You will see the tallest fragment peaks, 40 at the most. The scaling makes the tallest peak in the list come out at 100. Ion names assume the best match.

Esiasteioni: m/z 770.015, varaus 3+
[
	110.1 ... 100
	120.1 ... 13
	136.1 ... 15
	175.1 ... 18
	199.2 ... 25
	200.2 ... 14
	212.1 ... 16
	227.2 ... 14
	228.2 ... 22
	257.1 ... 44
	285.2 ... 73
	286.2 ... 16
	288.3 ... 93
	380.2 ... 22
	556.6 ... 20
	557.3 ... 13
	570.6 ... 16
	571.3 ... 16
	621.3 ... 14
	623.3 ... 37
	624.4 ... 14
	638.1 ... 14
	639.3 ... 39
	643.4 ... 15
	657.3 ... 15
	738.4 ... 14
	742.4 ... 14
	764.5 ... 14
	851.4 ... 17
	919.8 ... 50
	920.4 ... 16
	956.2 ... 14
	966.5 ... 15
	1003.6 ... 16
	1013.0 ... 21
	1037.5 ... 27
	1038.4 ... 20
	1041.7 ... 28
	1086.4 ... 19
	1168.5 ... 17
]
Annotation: 110.1: imm. H; 120.1: imm. F; 136.1: imm. Y; 175.1: y1; 257.1: a2; 285.2: b2; 288.3: y2; 380.2: b3-H2O; 623.3: y5; 624.4: y5 isotope; 643.4: b5; 738.4: y6; 742.4: b6; 851.4: y7; 956.2: y16++; 966.5: y8; 1003.6: b8 or y17-H2O++; 1037.5: y9; 1038.4: y9 isotope; 1086.4: y18++; 1168.5: y10
Interpretation: HFLNMVC[Carbamidomethyl]THMADLDYGDLR 99%
Modifications: carbamidomethylation on C7 | Bonds covered: 13 of 18 | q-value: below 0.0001 | Neutral mass: 2307.023 Da

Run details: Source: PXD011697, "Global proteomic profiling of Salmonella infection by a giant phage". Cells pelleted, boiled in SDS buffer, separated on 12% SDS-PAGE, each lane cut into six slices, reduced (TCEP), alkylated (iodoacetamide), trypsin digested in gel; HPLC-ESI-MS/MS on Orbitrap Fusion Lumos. The sample: organism: Salmonella enterica serovar Typhimurium; material: cells; medium: M9CA medium with glucose. Digestion: trypsin. Spectrometer: Orbitrap Fusion Lumos. MS2 resolution: low (0.5 m/z tolerance).